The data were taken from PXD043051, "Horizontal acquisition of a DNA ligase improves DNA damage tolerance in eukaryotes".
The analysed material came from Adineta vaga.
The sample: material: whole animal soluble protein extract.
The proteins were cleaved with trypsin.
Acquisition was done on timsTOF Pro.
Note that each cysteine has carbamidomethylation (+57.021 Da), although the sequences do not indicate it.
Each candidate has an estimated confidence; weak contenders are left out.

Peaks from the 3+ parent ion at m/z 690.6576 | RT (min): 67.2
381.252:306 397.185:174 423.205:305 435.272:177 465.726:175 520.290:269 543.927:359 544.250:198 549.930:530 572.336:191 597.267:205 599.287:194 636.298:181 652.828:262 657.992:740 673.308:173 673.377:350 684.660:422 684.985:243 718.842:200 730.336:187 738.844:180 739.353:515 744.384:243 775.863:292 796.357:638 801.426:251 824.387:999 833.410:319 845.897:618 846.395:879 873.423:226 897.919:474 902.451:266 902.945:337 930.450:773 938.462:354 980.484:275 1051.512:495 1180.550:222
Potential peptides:
1. QFFPNGQAEAFCTHIFR, probability 99%
Modified residues: only the fixed ones
Chemical formula: C95H132N26O25S
Share of listed intensity explained: 43%
Bonds covered: 11 of 16
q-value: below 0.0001
Measured neutral mass: 2068.951 Da
Residues the ladder does not order: Q1-F2, G6-A8, I15-R17
Fragment annotation: y14++ (824.39); y14+++ (549.93); y8 (1051.51); y15++ (897.92); precursor-H2O+++ (684.66); y5 (673.38); y6 (833.41); b3 (423.21); y13++ (775.86); y7 (980.48); precursor-NH3+++ (684.99); y9 (1180.55); internal PNGQAE (597.27); y12++ (718.84); y4 (572.34); y3 (435.27); internal PNGQ (397.19); b6-H2O (673.31)